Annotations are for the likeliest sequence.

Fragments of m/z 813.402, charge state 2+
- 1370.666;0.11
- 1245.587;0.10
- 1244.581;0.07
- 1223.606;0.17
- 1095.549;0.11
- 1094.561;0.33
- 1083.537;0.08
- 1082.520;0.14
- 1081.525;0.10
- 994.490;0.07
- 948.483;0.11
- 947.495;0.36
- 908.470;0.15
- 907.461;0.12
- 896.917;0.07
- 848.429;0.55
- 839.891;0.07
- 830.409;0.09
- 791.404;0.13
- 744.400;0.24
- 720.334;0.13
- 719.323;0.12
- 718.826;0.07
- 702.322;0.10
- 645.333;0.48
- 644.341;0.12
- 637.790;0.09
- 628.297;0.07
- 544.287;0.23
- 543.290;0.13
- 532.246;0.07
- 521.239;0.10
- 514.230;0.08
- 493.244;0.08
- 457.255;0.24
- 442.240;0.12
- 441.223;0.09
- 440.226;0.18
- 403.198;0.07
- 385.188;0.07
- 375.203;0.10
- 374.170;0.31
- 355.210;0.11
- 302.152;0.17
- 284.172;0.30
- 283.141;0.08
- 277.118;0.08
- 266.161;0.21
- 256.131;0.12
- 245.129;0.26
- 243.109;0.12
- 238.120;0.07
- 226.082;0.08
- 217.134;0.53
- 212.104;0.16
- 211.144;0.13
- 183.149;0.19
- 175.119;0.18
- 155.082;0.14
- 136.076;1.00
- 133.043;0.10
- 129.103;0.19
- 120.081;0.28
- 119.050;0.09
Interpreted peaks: 120.081 [F immonium], 129.103 [y1-H2O+], 238.120 [b3-H2O+], 256.131 [b3+], 266.161 [y2-H2O+], 284.172 [y2+], 302.152 [internal GPF], 355.210 [y3+], 374.170 [internal PFE], 375.203 [a4+], 385.188 [b4-H2O+], 403.198 [b4+], 442.240 [y4+], 514.230 [b5-H2O+], 521.239 [internal PFEF], 532.246 [b5+], 543.290 [y5+], 644.341 [y6+], 791.404 [y7+], 830.409 [y8-H2O+], 848.429 [y8+], 947.495 [y9+], 1094.561 [y10+], 1223.606 [y11+], 1370.666 [y12+]
Assignment: TGPFEFVGFTTSAHK (confident)
PTMs: none | Molecular formula: C76H108N18O22 | Matched intensity: 40% | Residues the ladder does not order: T1-P3, H14-K15

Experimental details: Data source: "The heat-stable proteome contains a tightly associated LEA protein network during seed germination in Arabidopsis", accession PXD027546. This sample is of Arabidopsis thaliana origin. Sample details: strain: Col-0; genotype: wild type; extract: heat-stable protein fraction. The sample was digested using trypsin. Peptides were fragmented with HCD and the spectra were recorded on Q Exactive HF.